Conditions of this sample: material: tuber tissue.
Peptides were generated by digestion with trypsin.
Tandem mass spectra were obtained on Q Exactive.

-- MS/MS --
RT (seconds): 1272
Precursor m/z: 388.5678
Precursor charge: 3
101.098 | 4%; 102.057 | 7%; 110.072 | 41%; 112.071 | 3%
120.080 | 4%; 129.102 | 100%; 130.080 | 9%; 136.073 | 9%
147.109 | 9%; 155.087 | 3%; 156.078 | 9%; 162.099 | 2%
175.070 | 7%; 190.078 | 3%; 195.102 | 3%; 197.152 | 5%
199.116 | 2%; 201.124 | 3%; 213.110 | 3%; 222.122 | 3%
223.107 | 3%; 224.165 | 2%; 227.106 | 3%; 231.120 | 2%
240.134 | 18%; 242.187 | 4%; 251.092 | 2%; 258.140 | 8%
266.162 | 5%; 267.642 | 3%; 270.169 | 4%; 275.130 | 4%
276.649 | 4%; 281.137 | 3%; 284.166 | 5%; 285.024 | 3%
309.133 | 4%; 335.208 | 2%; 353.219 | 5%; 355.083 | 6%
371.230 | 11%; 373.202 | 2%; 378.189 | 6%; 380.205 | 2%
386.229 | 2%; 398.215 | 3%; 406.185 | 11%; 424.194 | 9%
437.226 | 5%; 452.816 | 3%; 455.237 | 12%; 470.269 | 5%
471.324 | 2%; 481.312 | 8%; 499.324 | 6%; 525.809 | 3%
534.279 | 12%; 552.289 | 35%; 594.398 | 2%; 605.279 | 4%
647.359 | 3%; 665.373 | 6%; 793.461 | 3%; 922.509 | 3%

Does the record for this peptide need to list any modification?
No.

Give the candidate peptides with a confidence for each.
IKEKLPGGGHK
Conf.: 0.99

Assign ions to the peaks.
m/z 398.215: y4
m/z 455.237: y5
m/z 552.289: y6
m/z 276.649: y6++
m/z 665.373: y7
m/z 793.461: y8
m/z 922.509: y9
m/z 525.809: y10++
m/z 242.187: b2
m/z 371.230: b3
m/z 499.324: b4
m/z 129.102: y1-H2O
m/z 266.162: y2-H2O
m/z 380.205: y4-H2O
m/z 353.219: b3-H2O
m/z 481.312: b4-H2O
m/z 594.398: b5-H2O
m/z 309.133: internal GGGH
m/z 406.185: internal PGGGH
m/z 110.072: immonium H

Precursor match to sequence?
The deviation from the calculated m/z of 388.5680 is -0.6 ppm.